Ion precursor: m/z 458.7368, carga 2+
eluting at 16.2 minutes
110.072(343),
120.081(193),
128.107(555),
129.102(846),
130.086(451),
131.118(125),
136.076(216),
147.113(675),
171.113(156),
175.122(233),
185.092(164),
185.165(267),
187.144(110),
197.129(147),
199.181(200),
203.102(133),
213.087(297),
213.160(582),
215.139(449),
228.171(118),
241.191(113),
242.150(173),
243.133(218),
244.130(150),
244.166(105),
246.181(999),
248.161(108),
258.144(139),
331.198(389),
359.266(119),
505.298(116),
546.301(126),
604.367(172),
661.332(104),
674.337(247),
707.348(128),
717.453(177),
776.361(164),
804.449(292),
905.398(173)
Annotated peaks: y(1) +K at 147.113, y(3) +PS at 331.198, y(6) +LDD at 674.337, b(2) +LE at 243.133, y(1)-H2O at 129.102, y(1)-NH3 at 130.086, a(2) at 215.139
Sequences that fit:
* LELDDPSK, probability 90%
Modifications: none | Precursor error: +4.5 ppm | Share of listed intensity explained: 31% | Residues whose order the peaks leave open: L1-E2, L3-D5, P6-S7

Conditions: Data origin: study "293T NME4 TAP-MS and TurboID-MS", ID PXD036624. The sample comes from Homo sapiens. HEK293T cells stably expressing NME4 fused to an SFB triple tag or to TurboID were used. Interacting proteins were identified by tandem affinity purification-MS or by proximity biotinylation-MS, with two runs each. Recorded for this sample: strain: HEK293T; material: cells; treatment: bait: NME4. Protease: trypsin. Instrument = Q Exactive HF; fragmentation = HCD.